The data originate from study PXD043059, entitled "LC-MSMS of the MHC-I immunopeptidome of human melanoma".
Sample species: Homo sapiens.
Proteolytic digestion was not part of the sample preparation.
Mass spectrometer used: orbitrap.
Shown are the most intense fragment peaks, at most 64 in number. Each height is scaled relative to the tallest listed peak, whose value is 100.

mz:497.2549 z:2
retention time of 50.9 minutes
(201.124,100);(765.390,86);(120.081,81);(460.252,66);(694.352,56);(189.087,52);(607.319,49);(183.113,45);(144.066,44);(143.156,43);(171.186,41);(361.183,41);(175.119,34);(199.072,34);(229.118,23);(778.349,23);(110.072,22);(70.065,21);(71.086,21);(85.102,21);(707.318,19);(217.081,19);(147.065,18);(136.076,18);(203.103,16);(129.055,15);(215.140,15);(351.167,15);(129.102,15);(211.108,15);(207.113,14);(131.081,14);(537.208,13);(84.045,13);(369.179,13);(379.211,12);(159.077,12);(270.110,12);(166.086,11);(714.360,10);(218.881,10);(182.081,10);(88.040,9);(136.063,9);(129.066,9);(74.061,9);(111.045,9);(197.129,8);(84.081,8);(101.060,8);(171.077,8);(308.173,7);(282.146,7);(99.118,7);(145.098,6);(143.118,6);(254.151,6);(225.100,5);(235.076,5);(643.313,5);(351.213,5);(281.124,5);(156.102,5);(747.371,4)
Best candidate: EVASFVADR (secure, 99%)
Modifications: none | Mass error: +2.6 ppm | Intensity explained: 46% | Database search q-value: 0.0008 | From protein: SAC3 domain-containing protein 1 (SAC3D1, A6NKF1) | Residues: 142-150 | Protein's organism: Homo sapiens | Precursor neutral mass: 992.495 Da | Order not shown by the fragments: E1-V2, A7-D8
Explained peaks: 175.12 is y1 +R; 361.18 is y3 +AD; 460.25 is y4 +V; 607.32 is y5 +F; 694.35 is y6 +S; 765.39 is y7 +A; 229.12 is b2 +EV; 211.11 is b2-H2O; 282.15 is b3-H2O; 369.18 is b4-H2O; 201.12 is a2; 131.08 is internal AS-CO; 159.08 is internal AS; 84.05 is immonium E-H2O; 88.04 is immonium D; 120.08 is immonium F